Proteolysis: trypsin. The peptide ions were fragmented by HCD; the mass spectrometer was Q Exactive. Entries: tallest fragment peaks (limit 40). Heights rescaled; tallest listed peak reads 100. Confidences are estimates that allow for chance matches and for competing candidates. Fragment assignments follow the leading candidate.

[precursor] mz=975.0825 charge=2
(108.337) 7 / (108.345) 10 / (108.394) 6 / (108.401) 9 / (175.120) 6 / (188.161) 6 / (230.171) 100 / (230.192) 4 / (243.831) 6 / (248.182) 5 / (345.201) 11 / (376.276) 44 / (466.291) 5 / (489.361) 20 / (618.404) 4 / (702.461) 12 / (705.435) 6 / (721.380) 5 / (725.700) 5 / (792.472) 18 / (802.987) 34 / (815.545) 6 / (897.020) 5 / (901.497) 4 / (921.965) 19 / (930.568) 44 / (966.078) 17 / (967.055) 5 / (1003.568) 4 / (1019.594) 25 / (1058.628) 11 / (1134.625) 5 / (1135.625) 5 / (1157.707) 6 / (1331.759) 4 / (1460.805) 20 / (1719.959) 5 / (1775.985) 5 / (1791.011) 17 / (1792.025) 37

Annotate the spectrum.
  376.276 y1+ +K[+229.1629]
  489.361 y2+ +I
  618.404 y3+ +E
  705.435 y4+ +S
  792.472 y5+ +S
  1019.594 y7+ +QV
  1134.625 y8+ +D
  802.987 y10++ +K[+229.1629]L
  345.201 b1+ +[+229.1629]-D
  702.461 b2+ +K[+229.1629]
  815.545 b3+ +L
  930.568 b4+ +D
  1058.628 b5+ +Q
  1157.707 b6+ +V
  1331.759 b8+ +SS
  1460.805 b9+ +E
  966.078 prec-H2O++
  230.171 whole tag
  1135.625 y8+ iso1

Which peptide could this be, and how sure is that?
[+229.1629]-DK[+229.1629]LDQVSSEIK[+229.1629] 99%

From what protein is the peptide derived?
Very-long-chain 3-oxoacyl-CoA reductase (HSD17B12, Q53GQ0), residues 85 to 95.

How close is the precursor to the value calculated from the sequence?
+2.8 ppm, based on a calculated m/z of 975.0797.

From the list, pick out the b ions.
b1, b2, b3, b4, b5, b6, b8 and b9.